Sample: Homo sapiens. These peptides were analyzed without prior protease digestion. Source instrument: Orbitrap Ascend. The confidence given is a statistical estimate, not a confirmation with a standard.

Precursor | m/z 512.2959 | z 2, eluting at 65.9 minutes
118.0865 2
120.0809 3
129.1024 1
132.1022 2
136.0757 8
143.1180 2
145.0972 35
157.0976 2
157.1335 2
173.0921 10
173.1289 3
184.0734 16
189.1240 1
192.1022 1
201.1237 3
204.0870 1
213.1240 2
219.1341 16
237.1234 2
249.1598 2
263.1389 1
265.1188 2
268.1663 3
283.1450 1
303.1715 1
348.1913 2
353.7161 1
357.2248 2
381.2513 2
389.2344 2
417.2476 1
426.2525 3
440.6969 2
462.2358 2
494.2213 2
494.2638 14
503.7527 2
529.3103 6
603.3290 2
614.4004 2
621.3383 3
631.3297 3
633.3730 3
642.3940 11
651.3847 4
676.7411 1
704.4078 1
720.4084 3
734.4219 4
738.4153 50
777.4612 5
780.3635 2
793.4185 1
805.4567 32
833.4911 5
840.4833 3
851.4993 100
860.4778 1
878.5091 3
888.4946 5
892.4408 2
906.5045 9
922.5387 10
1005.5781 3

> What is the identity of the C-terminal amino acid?
It is valine (V).

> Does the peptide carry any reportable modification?
No, none to report.

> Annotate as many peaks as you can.
118.0865 (y1 +V), 219.1341 (y2 +T), 651.3847 (y5 +RIY), 738.4153 (y6 +S), 851.4993 (y7 +I), 426.2525 (y7 2+), 922.5387 (y8 +A), 173.0921 (b2 +TA), 529.3103 (b5 +ISR), 642.3940 (b6 +I), 805.4567 (b7 +Y), 906.5045 (b8 +T), 201.1237 (y2-H2O), 633.3730 (y5-H2O), 720.4084 (y6-H2O), 833.4911 (y7-H2O), 417.2476 (y7-H2O 2+), 268.1663 (b3-H2O), 888.4946 (b8-H2O), 145.0972 (a2), 614.4004 (a6), 777.4612 (a7), 878.5091 (a8), 237.1234 (int(YT-CO)), 265.1188 (int(YT)), 357.2248 (int(ISR)), 136.0757 (imm. Y)

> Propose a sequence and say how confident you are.
TAISRIYTV
P(correct): 99%

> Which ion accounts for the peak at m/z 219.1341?
Ion: y2. m/z: 219.1341. Corresponds to the last 2 residues (TV), charge 1+.

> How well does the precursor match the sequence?
That is an error of +1.2 ppm, since the calculated m/z is 512.2953.

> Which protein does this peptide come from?
Carboxypeptidase E (CPE, P16870), residues 71 to 79.